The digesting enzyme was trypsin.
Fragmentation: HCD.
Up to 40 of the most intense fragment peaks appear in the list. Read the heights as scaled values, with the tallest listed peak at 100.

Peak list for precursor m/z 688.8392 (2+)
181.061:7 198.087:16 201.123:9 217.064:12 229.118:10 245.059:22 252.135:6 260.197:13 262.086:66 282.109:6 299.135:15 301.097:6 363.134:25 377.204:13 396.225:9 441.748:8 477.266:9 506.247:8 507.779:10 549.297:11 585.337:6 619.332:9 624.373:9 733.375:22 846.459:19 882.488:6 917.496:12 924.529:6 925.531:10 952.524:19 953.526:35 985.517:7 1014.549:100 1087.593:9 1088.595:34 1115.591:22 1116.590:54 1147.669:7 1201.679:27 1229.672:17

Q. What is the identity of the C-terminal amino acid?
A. The residue is lysine (K).

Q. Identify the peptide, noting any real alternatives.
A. M[Oxidation]NTPAINLETEK - 99%

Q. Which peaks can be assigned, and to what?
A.
b2-CH4SO 198.087
b2-NH3 245.059
b2 262.086
b3-CH4SO 299.135
b3 363.134
y3 377.204
int. PAIN 396.225
y4 506.247
y9++ 507.779
y10-H2O++ 549.297
y5 619.332
y6 733.375
y7 846.459
y8 917.496
y9 1014.549
y10 1115.591

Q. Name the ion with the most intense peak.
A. m/z 1014.549 is assigned as y9, that is, the last 9 residues (PAINLETEK), charge 1+.

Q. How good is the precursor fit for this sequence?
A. Theoretical m/z 688.8399; mass error -1.1 ppm.